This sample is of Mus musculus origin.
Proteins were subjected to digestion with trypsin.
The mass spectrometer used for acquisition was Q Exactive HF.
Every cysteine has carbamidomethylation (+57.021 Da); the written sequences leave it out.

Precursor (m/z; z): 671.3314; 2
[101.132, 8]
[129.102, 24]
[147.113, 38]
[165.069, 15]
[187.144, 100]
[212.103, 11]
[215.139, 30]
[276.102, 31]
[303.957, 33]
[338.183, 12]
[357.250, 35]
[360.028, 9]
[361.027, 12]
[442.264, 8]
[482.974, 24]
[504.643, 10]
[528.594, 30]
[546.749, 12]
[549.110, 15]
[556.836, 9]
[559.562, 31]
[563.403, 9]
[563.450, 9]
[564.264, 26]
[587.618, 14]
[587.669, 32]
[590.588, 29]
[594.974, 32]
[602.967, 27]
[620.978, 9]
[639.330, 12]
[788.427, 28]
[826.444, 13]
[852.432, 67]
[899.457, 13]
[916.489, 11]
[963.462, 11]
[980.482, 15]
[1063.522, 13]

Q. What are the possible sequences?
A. TLM[+15.9949]QGYM[+15.9949]QPLK
Confidence: near certain, 99%
Other candidates: -

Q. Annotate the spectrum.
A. 147.113 is y1 +K, 357.250 is y3 +PL, 852.432 is y7, 980.482 is y8 +Q, 564.264 is y9(2+) +M[+15.9949], 215.139 is b2 +TL, 129.102 is y1-H2O, 788.427 is y7-CH4SO, 916.489 is y8-CH4SO, 963.462 is y8-NH3, 1063.522 is y9-CH4SO, 187.144 is a2, 639.330 is precursor-CH4SO(2+)

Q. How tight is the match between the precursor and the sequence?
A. The theoretical m/z is 671.3307, which gives an error of +1.0 ppm.

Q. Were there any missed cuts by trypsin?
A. Zero.

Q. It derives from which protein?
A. Rho guanine nucleotide exchange factor 17 (Arhgef17, Q80U35), residues 1080 to 1090.